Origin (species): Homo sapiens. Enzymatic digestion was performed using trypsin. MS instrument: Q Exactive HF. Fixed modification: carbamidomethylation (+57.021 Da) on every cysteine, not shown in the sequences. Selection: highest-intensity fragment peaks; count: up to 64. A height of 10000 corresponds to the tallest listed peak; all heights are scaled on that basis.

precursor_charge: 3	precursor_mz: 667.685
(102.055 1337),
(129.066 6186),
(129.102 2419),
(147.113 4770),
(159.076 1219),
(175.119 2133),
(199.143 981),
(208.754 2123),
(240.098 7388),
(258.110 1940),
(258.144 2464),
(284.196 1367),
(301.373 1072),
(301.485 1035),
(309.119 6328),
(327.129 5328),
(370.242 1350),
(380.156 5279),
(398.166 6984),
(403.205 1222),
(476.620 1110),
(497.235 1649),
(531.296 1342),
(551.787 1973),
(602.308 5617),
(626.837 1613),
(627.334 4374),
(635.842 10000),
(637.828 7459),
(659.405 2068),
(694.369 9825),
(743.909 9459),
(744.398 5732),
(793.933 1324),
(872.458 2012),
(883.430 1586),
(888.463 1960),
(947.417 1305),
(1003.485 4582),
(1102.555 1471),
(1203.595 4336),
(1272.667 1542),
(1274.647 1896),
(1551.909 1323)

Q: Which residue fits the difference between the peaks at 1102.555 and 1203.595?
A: Measured gap 101.040 versus residue mass 101.048: a match to threonine (T).

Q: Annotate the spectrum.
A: 175.119: y1, 403.205: y3, 531.296: y4, 659.405: y5, 888.463: y7, 1003.485: y8, 1102.555: y9, 551.787: y9^2, 1203.595: y10, 602.308: y10^2, 1274.647: y11, 637.828: y11^2, 694.369: y12^2, 743.909: y13^2, 872.458: y16^2, 258.110: b2, 240.098: b2-H2O, 327.129: b3-H2O, 398.166: b4-H2O, 497.235: b5-H2O, 102.055: a1, 159.076: internal-SA, 199.143: internal-VV, 258.144: internal-SAV, 284.196: internal-VLA

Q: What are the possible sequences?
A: EQSAVVLATVDNDKKNNR [0.99]

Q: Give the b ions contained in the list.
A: b2.